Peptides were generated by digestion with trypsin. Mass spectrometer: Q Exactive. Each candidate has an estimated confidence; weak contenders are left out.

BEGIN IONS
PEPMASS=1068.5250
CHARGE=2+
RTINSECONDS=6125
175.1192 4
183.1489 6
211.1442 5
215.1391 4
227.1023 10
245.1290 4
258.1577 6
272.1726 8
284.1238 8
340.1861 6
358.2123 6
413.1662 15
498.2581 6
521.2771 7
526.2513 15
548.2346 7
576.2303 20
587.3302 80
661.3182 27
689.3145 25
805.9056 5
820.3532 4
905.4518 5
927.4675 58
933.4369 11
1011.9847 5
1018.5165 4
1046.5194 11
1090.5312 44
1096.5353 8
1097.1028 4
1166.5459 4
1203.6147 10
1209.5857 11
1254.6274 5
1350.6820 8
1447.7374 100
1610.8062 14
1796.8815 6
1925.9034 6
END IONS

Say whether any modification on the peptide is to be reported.
No, none.

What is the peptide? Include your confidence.
1. LPEGEYPFIYPQDPFAPR (prob. 0.99)

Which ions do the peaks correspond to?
{"y12": 1447.7374, "y5": 587.3302, "y8": 927.4675, "y9": 1090.5312, "a6": 661.3182, "b6": 689.3145, "int(PEGEY)": 576.2303, "b5": 526.2513, "int(PEGE)": 413.1662, "y13": 1610.8062, "b9": 1046.5194, "b10": 1209.5857, "b8": 933.4369, "y10": 1203.6147, "int(PE)": 227.1023, "y11": 1350.6820, "int(PEG)": 284.1238, "y2": 272.1726, "int(YPFI)": 521.2771, "a2": 183.1489, "a5": 498.2581, "int(PFI)": 358.2123, "b3": 340.1861, "y16": 1925.9034, "y17(2+)": 1011.9847, "y13(2+)": 805.9056, "b2": 211.1442, "int(PF)": 245.1290, "y1": 175.1192}

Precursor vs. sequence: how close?
Error in ppm: -0.4 (calculated m/z 1068.5255).

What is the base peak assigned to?
The peak at m/z 1447.7374 is assigned to y12, which represents the last 12 residues (PFIYPQDPFAPR), charge 1+.

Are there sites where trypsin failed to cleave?
Zero.